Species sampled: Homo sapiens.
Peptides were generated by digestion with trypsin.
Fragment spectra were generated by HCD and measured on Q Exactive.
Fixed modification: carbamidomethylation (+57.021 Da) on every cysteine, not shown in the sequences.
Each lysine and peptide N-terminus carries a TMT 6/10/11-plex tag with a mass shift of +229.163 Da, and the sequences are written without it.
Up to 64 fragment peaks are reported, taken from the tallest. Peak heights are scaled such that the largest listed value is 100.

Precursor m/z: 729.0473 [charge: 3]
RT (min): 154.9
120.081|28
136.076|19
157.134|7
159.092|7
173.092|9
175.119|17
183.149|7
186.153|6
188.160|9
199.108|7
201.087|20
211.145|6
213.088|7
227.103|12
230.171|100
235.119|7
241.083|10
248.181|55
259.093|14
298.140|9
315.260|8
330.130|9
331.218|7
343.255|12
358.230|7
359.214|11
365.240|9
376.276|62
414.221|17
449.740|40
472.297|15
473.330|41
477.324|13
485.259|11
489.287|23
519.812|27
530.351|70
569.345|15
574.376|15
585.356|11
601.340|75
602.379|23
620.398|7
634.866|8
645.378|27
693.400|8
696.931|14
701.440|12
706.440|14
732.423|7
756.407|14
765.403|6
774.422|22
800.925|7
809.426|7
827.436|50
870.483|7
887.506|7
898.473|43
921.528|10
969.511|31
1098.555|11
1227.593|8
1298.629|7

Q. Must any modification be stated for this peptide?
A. Yes, it bears deamidation on N13.

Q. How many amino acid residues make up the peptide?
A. Length: 16 residues.

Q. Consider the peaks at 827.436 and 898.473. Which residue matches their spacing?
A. Gap of 71.037 observed, consistent with residue mass 71.037 for alanine (A).

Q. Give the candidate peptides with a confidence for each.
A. ELEPEAAEEALEN[Deamidated]GPK (confidence 99%)

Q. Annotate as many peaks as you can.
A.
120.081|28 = unknown
136.076|19 = unknown
157.134|7 = unknown
159.092|7 = unknown
173.092|9 = internal EA-CO
175.119|17 = unknown
183.149|7 = unknown
186.153|6 = unknown
188.160|9 = unknown
199.108|7 = internal EP-CO
201.087|20 = internal EA
211.145|6 = unknown
213.088|7 = unknown
227.103|12 = internal EP
230.171|100 = intact tag
235.119|7 = unknown
241.083|10 = internal EE-H2O
248.181|55 = unknown
259.093|14 = internal EE
298.140|9 = internal PEA
315.260|8 = unknown
330.130|9 = internal AEE
331.218|7 = a1
343.255|12 = unknown
358.230|7 = unknown
359.214|11 = b1
365.240|9 = unknown
376.276|62 = y1
414.221|17 = unknown
449.740|40 = unknown
472.297|15 = b2
473.330|41 = y2
477.324|13 = unknown
485.259|11 = unknown
489.287|23 = unknown
519.812|27 = unknown
530.351|70 = y3
569.345|15 = unknown
574.376|15 = unknown
585.356|11 = unknown
601.340|75 = b3
602.379|23 = unknown
620.398|7 = unknown
634.866|8 = unknown
645.378|27 = y4
693.400|8 = unknown
696.931|14 = unknown
701.440|12 = unknown
706.440|14 = unknown
732.423|7 = unknown
756.407|14 = y5-H2O
765.403|6 = unknown
774.422|22 = y5
800.925|7 = unknown
809.426|7 = b5-H2O
827.436|50 = b5
870.483|7 = y6-NH3
887.506|7 = y6
898.473|43 = b6
921.528|10 = unknown
969.511|31 = b7
1098.555|11 = b8
1227.593|8 = b9
1298.629|7 = b10

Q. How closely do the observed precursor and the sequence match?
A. The calculated value is m/z 729.0474, and the resulting error is -0.1 ppm.